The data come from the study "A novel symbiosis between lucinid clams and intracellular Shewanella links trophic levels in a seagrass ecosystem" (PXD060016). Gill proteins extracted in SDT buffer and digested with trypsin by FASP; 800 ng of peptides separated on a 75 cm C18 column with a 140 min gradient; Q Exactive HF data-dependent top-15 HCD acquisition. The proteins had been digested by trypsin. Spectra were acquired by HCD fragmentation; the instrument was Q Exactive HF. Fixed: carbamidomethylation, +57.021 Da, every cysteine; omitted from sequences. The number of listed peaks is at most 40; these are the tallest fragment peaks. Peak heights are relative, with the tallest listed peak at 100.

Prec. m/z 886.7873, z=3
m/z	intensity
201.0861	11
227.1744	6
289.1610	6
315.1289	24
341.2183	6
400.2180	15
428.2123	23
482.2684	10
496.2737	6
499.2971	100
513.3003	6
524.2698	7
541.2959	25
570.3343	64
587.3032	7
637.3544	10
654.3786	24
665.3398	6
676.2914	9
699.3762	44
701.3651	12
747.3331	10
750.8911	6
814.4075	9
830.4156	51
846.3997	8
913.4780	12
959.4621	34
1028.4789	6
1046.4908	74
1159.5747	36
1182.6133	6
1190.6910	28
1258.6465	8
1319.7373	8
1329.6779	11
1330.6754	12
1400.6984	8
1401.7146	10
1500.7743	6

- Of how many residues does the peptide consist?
  24 amino acid residues.

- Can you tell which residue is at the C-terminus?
  Arginine (R)

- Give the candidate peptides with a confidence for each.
  AENILLCVSSLEAVLSEMEAPINR [99%]

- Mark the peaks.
  y(2) = 289.1610 | y(4) = 499.2971 | y(5) = 570.3343 | y(6) = 699.3762 | y(7) = 830.4156 | y(8) = 959.4621 | y(9) = 1046.4908 | y(10) = 1159.5747 | y(11) = 1258.6465 | y(12)^2 = 665.3398 | b(2) = 201.0861 | b(3) = 315.1289 | b(4) = 428.2123 | b(5) = 541.2959 | b(6) = 654.3786 | b(7) = 814.4075 | b(8) = 913.4780 | b(12) = 1329.6779 | b(13) = 1400.6984 | y(4)-NH3 = 482.2684 | y(9)-H2O = 1028.4789 | b(5)-NH3 = 524.2698 | b(6)-NH3 = 637.3544 | b(11)-H2O = 1182.6133 | a(4) = 400.2180 | a(5) = 513.3003 | int IL = 227.1744 | int NIL = 341.2183 | b(12)+i = 1330.6754

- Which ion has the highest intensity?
  m/z: 499.2971 | Ion: y(4) | Description: the last 4 residues (PINR), charge 1+

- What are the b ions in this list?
  b2, b3, b4, b5, b6, b7, b8, b12 and b13.

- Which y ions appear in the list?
  y2, y4, y5, y6, y7, y8, y9, y10, y11 and y12.